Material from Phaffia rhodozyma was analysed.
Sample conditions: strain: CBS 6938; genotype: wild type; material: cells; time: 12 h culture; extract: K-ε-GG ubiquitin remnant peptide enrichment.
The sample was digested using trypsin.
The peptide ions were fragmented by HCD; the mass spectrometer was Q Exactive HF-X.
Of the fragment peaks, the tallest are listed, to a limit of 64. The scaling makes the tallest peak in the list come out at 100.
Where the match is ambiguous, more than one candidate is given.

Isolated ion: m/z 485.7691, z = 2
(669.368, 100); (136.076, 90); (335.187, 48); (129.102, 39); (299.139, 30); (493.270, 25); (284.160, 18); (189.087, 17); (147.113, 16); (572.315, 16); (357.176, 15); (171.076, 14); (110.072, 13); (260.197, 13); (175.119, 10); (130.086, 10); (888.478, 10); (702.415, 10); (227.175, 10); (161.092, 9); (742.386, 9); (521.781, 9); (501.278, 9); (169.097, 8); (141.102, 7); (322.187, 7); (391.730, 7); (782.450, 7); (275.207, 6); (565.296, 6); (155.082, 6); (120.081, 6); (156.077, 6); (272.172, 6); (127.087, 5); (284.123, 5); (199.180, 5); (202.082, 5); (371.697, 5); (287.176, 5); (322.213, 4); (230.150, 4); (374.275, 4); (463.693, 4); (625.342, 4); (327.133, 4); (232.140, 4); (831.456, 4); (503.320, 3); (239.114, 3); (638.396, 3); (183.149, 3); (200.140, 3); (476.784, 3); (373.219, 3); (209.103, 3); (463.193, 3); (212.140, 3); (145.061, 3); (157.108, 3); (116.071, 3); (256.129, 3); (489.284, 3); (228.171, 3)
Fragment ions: 175.119 = y(1) | 272.172 = y(2) | 373.219 = y(3) | 501.278 = y(4) | 572.315 = y(5) | 669.368 = y(6) | 335.187 = y(6) 2+ | 782.450 = y(7) | 391.730 = y(7) 2+ | 189.087 = b(2) | 157.108 = y(1)-H2O | 171.076 = b(2)-H2O | 284.160 = b(3)-H2O | 161.092 = a(2)
Potential peptides:
* TSLPAQTPR, probability 0.99
PTMs: none
Chemical formula: C41H71N13O14
Precursor error: -0.7 ppm
Explained intensity: 37%
Backbone bonds with an ion: 7 of 8
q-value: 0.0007
Taxon: Phaffia rhodozyma
Precursor neutral mass: 969.524 Da
Stretches of unproven order: T1-S2
Likely co-fragmented peptide: YYSGPGEAQEVKK (3+, m/z 485.91): 147.113 = y(1) | 275.207 = y(2) | 327.133 = b(2) | 374.275 = y(3) | 503.320 = y(4) | 702.415 = y(6) | 831.456 = y(7) | 888.478 = y(8)